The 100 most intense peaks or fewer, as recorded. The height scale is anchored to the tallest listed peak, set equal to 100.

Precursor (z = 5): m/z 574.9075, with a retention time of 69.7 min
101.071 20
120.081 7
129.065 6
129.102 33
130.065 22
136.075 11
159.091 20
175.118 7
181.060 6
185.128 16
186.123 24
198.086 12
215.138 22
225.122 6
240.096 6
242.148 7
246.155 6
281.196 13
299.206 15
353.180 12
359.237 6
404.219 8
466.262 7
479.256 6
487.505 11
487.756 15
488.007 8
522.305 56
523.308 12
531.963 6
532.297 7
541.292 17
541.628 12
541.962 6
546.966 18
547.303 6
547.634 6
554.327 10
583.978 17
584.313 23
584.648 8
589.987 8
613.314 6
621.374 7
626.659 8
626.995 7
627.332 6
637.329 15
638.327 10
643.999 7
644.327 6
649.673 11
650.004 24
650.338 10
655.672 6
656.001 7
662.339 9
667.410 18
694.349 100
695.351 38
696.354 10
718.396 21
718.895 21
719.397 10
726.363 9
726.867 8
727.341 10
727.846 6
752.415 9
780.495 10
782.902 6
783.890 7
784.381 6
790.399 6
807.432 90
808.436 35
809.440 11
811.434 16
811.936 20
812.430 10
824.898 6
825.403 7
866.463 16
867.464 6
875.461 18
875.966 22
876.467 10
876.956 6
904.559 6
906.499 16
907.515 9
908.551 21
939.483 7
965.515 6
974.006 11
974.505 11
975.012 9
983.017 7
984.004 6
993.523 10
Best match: GKLPESPKRAEEIWQQSVIGDYLAR
How sure: 0.99
Mods: none
Monoisotopic mass: 2869.5086 Da
Explained intensity: 64%
From protein: Nucleolar transcription factor 1 (UBTF, P17480)
Location: 479-503
Taxon: Homo sapiens
Explained peaks: immonium Q = 101.07, immonium Y = 136.08, immonium W = 159.09, y(1) = 175.12, int(LA) = 185.13, b(2) = 186.12, y(2) = 246.16, b(3)-H2O = 281.20, b(3) = 299.21, y(3) = 359.24, y(7)++ = 404.22, y(4) = 522.31, y(4) iso1 = 523.31, b(14)+++ = 541.29, b(14)+++ iso1 = 541.63, b(14)+++ iso2 = 541.96, b(15)+++ = 583.98, b(15)+++ iso1 = 584.31, b(15)+++ iso2 = 584.65, b(16)+++ = 626.66, b(16)+++ iso1 = 627.00, b(16)+++ iso2 = 627.33, y(5) = 637.33, y(5) iso1 = 638.33, b(17)+++ = 655.67, b(17)+++ iso1 = 656.00, y(6) = 694.35, y(6) iso1 = 695.35, y(6) iso2 = 696.35, b(13)++ = 718.40, b(13)++ iso1 = 718.90, b(13)++ iso2 = 719.40, y(7)-NH3 = 790.40, y(7) = 807.43, y(7) iso1 = 808.44, y(7) iso2 = 809.44, b(14)++ = 811.43, b(14)++ iso1 = 811.94, b(14)++ iso2 = 812.43, b(15)-H2O++ = 866.46, b(15)++ = 875.46, b(15)++ iso1 = 875.97, b(15)++ iso2 = 876.47, y(8) = 906.50, b(16)++ = 939.48, b(17)-H2O++ = 974.01, b(17)-H2O++ iso1 = 974.51, b(17)-H2O++ iso2 = 975.01, y(9) = 993.52

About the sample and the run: This sample is of Homo sapiens origin. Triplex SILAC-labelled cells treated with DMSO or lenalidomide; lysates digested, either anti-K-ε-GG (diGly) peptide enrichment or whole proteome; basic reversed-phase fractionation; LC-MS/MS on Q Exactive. The sample: extract: whole proteome; method: triplex SILAC (light/medium/heavy), basic reversed-phase fractionation, Q Exactive; silac mix: light lenalidomide 1 uM, medium lenalidomide 10 uM, heavy DMSO; fraction: 17. The sample was digested using trypsin. Precursors were fragmented using HCD.